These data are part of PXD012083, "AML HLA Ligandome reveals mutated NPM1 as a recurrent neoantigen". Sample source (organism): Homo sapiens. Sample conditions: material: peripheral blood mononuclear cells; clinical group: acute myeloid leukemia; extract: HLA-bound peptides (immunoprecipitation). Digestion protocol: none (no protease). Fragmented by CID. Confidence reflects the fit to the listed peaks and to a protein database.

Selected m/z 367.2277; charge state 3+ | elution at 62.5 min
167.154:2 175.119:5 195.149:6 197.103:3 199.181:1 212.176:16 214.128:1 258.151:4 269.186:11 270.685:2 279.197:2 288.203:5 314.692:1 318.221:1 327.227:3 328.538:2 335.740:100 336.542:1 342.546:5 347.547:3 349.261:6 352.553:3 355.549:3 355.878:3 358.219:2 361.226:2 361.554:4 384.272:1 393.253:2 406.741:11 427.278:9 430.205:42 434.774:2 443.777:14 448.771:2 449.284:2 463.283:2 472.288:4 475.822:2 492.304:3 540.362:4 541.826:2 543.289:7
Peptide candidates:
  GRTDLLRLR 99%
Modifications: none | Monoisotopic mass: 1098.6622 Da | Share of listed intensity explained: 72% | Neutral mass: 1098.661 Da | Order not fixed by the main ion series: G1-R2, L6-R7
Fragment matches:
- 175.119: y1
- 197.103: b2-17
- 214.128: b2
- 270.685: y4-17^2
- 279.197: y4^2
- 288.203: y2
- 327.227: y5-17^2
- 335.740: y5^2
- 361.226: prec-18^3
- 361.554: prec-17^3
- 393.253: y6^2
- 406.741: b7^2
- 427.278: y3-17
- 430.205: b4
- 434.774: y7-18^2
- 443.777: y7^2
- 463.283: b8^2
- 540.362: y4-17
- 543.289: b5